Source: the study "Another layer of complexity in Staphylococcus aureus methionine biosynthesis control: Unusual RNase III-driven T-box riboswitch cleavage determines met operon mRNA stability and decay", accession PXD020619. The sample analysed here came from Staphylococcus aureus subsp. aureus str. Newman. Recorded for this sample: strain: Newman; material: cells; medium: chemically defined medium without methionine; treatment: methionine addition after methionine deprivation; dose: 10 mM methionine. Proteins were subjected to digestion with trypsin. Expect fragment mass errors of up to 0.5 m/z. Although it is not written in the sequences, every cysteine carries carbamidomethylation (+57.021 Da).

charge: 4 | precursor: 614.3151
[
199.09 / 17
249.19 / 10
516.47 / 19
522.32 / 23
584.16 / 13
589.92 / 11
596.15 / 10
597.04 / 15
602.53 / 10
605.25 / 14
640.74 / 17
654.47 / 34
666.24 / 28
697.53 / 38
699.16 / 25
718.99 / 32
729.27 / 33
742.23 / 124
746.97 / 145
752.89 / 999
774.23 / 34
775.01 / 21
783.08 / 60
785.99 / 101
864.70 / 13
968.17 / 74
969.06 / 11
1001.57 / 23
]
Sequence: VVANK(+8)PASGTQIIDEWGEHQMK(+8) 90%
Theoretical neutral mass: 2453.2344 Da; Explained intensity: 72%; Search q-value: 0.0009; Order not shown by the fragments: N4-K5, P6-Q11, I12-K22
Explained peaks:
y20 3+	752.89
y20-H2O 3+	746.97
y21 3+	785.99
y17 2+	968.17
y11 2+	697.53
y19 3+	729.27
b11-H2O 2+	522.32